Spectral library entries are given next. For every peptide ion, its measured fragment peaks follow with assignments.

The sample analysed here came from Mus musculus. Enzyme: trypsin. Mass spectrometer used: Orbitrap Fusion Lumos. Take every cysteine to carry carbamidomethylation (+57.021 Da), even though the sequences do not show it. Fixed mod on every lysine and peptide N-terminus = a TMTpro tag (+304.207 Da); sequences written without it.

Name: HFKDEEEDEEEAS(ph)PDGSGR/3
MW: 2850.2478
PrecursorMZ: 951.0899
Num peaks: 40
112.0503 159
138.0547 109
152.0564 339
174.0384 179
175.1187 999 y1
230.1698 235
305.2139 192 cleaved tag
326.1124 362
376.1933 955 y4
434.2563 182
441.1389 121
442.2726 286 b1
498.1603 389
548.2990 250
578.1497 215
588.2723 532 y6
595.1766 309
612.2025 242
619.3718 139
647.3668 261
728.3299 179 y8-H3PO4
775.4249 562
832.2867 130
857.3720 122 y9-H3PO4
910.4922 120
938.4869 313
1094.5397 175
1115.4543 343 y11-H3PO4
1136.6686 170 b4
1230.4796 124 y12-H3PO4
1483.6970 102
1638.8201 201 b8
1896.9000 142 b10
2025.9504 120 b11
2167.0044 126
2580.1353 202
2598.1482 853
2735.2627 129
2753.2703 443
2771.2815 124
Estimated probability: 99%

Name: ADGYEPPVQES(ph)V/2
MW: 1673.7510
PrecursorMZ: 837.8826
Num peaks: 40
169.1333 62
187.1074 67 y2-H3PO4
230.1699 55
241.0815 37
252.1340 78
258.1081 52 internal QE
266.1859 37
294.1810 86 internal PPV
298.1394 170
305.2141 51 cleaved tag
311.2075 39
325.1867 81 internal PVQ
327.1297 42
376.2512 102 b1
381.1765 145
422.2395 169 internal PPVQ
426.1981 87
427.1822 76
444.2085 64 y4-H3PO4
451.3198 45
491.2780 188 b2
523.2872 50
524.1750 40 y4-H2O
548.2996 166 b3
551.2820 79 internal PPVQE
620.3035 79
640.3294 55 y6-H3PO4
683.3680 201 a4
711.3626 370 b4
730.8806 41
737.3821 354 y7-H3PO4
739.8864 104
748.8916 36
755.3920 75
812.4103 201 a5
835.3587 124 y7
840.4049 999 b5
937.4573 105 b6
1133.5785 62 b8
1322.6421 58
Estimated probability: 99%